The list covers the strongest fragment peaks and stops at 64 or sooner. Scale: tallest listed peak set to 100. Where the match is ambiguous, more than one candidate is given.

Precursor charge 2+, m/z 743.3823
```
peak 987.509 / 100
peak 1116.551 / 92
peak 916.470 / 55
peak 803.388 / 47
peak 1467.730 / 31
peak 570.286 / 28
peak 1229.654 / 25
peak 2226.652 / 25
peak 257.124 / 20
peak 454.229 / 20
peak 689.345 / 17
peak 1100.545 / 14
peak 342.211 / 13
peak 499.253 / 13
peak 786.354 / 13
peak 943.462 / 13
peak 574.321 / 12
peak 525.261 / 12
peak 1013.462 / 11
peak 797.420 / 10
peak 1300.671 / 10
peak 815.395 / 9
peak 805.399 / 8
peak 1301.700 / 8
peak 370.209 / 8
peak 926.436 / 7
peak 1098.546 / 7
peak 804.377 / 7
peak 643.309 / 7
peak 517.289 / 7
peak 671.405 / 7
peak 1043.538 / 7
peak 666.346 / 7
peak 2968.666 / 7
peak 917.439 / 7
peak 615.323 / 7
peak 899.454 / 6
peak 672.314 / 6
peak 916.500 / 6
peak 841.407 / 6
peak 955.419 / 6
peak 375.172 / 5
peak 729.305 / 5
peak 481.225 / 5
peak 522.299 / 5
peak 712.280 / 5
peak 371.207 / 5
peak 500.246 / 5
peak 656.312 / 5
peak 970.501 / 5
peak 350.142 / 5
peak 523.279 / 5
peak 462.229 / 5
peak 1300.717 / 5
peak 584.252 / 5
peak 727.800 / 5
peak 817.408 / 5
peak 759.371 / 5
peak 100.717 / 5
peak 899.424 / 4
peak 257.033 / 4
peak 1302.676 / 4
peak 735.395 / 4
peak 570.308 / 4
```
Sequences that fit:
#1 (+57.02)-GAAIEALNDGELQK, leaning
Measured neutral mass: 1484.750 Da
Fragment matches: 257.124 b3, 342.211 a4, 370.209 b4, 499.253 b5, 570.286 b6, 574.321 y5, 615.323 y11^2+, 672.314 y6-NH3, 689.345 y6, 786.354 y7-NH3, 797.420 b8, 803.388 y7, 899.454 y8-NH3, 916.470 y8, 987.509 y9, 1098.546 y10-H2O, 1116.551 y10, 1300.671 y12

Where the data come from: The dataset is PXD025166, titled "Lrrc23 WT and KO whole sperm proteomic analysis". The sample is from Mus musculus. Conditions of this sample: material: sperm; genotype: wild type; extract: urea lysate, trypsin digest. Cleavage enzyme: trypsin. Instrument | timsTOF Pro.